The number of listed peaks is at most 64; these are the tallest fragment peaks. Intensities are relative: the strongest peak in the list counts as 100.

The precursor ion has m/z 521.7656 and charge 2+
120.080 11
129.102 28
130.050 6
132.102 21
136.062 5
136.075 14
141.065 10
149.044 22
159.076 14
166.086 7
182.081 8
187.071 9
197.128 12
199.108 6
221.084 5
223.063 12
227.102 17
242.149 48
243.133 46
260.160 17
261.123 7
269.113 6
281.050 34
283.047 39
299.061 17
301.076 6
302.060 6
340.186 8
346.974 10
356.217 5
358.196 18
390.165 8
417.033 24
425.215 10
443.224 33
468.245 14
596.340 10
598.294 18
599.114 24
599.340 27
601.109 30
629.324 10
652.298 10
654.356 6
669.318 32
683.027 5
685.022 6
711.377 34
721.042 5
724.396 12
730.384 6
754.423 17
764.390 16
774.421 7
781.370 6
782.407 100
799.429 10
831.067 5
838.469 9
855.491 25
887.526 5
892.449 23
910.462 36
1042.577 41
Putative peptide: unknown

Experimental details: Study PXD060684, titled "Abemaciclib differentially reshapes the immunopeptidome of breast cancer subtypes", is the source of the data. Sampled organism(s): Homo sapiens. MHC-I associated peptides dried, solubilized in 5% ACN/4% formic acid, separated on 25 cm Aurora C18 column with 106-min gradient on Vanquish Neo UHPLC; Orbitrap Ascend, DDA with HCD 27%. Sample conditions: strain: CAMA-1; material: cell line; health: breast adenocarcinoma (HR+); treatment: abemaciclib. Digestion: none; peptides measured without protease treatment. MS instrument: LTQ FT.